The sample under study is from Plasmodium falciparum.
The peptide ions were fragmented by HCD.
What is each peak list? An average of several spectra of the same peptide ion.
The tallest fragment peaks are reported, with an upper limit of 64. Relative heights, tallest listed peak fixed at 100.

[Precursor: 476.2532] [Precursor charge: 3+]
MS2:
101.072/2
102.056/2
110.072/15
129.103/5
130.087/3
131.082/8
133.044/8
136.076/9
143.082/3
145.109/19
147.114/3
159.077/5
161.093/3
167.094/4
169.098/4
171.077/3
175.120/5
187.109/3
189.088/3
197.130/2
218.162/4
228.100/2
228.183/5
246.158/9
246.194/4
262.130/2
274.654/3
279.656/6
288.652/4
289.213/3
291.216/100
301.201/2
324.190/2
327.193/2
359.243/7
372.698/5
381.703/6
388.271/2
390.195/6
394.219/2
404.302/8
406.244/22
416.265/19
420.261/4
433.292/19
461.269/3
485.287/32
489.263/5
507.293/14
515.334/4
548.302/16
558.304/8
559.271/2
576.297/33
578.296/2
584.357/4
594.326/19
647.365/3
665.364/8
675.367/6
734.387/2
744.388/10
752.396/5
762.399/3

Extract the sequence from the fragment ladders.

The uncharged mass of the precursor at m/z 476.2532 (3+) is 1425.738 Da.

The y series goes from the C-terminus, and its starting value is water plus a proton (19.018):
y1 291.216: +272.198 = K(+144.10)
y2 406.244: +115.028 = D
y3 507.293: +101.049 = T
y4 594.326: +87.033 = S
y5 665.364: +71.038 = A
y6 752.396: +87.032 = S
Last y ion to whole peptide (MH+): 674.35 = a stretch that the mass alone does not identify

For the b series, read from the N-terminus and start from a proton (1.007):
b1 246.158: +245.151 = T with the terminal +144.10
b2 359.243: +113.085 = L/I
b3 416.265: +57.022 = G
b ion 576.297: +160.032 = tentatively C + G, order unknown
b ion 675.367: +99.070 = V
b ion 762.399: +87.032 = S

Sequence with mass gaps: (+144.10)-TLG{160.032}VSASTDK(+144.10). I and L are not distinguished.

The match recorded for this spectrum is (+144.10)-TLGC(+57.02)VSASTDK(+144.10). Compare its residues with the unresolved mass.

C(+57.02) accounts for the 160.032 gap (calc. 160.031).
The whole peptide comes to 1425.738 Da, against 1425.738 measured.

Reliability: near certain
Fragment assignments: 131.08 is SA-CO internal, 133.04 is imm. C(cam), 145.11 is tag ion, 159.08 is SA internal, 161.09 is ST-CO internal, 169.10 is VS-H2O internal, 171.08 is ST-H2O internal, 187.11 is VS internal, 189.09 is ST internal, 218.16 is a1, 246.16 is b1, 291.22 is y1, 359.24 is b2, 388.27 is a3, 406.24 is y2, 416.27 is b3, 507.29 is y3, 548.30 is a4, 576.30 is b4, 594.33 is y4, 647.37 is a5, 665.36 is y5, 675.37 is b5, 734.39 is y6-H2O, 744.39 is b6-H2O, 752.40 is y6, 762.40 is b6